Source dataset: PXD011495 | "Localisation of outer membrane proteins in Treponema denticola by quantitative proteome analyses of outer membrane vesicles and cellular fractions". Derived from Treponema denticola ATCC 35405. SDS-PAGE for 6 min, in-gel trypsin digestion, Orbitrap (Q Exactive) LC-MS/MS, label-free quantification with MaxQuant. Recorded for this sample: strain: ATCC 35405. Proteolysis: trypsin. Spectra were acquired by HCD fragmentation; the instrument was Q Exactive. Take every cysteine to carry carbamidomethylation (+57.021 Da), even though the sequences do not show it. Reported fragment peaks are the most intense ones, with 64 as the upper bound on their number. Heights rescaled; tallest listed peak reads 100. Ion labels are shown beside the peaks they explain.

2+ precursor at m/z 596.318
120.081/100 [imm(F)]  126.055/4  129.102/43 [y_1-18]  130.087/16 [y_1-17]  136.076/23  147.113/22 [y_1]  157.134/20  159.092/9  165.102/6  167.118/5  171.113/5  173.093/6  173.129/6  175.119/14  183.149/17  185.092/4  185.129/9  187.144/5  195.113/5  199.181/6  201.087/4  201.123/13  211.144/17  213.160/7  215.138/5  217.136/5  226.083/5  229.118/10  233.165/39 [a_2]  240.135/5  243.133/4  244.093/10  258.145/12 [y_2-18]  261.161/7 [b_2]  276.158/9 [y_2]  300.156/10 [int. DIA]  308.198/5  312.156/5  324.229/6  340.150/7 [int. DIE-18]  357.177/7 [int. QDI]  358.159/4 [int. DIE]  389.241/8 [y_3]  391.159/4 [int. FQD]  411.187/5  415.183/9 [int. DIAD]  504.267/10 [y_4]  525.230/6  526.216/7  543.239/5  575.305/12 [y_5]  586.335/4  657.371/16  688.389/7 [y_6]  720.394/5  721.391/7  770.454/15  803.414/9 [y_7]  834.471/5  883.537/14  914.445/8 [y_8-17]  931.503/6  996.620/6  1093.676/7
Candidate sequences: {"LFQDIADIEK": "99%"}
Modifications: none
Formula: C54H86N12O18
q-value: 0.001
Protein match: Methyl-accepting chemotaxis protein (TDE_2783, Q73IZ4)
Taxon: Treponema denticola
Measured neutral mass: 1190.621 Da
Stretches of unproven order: L1-F2